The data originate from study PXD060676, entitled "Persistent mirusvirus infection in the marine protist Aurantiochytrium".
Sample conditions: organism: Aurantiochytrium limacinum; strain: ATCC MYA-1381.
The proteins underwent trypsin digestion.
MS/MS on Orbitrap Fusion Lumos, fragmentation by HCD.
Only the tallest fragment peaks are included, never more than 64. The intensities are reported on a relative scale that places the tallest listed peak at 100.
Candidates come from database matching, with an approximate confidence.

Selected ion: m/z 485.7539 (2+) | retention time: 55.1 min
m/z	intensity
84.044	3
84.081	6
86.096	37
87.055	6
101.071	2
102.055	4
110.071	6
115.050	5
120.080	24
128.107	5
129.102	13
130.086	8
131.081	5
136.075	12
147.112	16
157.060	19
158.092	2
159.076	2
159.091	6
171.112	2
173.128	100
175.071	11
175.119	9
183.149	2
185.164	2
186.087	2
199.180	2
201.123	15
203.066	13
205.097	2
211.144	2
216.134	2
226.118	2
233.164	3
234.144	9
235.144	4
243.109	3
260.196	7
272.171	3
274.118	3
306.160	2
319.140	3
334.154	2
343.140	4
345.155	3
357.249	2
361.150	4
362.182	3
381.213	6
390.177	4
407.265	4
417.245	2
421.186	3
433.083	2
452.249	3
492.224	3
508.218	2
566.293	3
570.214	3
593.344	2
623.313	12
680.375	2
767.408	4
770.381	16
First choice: SLFGNAFSK
ID confidence: firm, 99%
Modifications: none | Formula: C45H67N11O13 | Calculated mass: 969.4920 Da | Cleavages seen: 7 of 8 | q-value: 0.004 | Observed mass: 969.493 Da
Peak annotations: 147.112 = y1; 234.144 = y2; 381.213 = y3; 452.249 = y4; 566.293 = y5; 623.313 = y6; 770.381 = y7; 201.123 = b2; 129.102 = y1-H2O; 130.086 = y1-NH3; 216.134 = y2-H2O; 173.128 = a2; 158.092 = internal NA-CO; 186.087 = internal NA; 205.097 = internal FG; 243.109 = internal GNA; 319.140 = internal FGN; 390.177 = internal FGNA; 84.081 = K-NH3 immonium; 86.096 = L/I immonium; 87.055 = N immonium; 120.080 = F immonium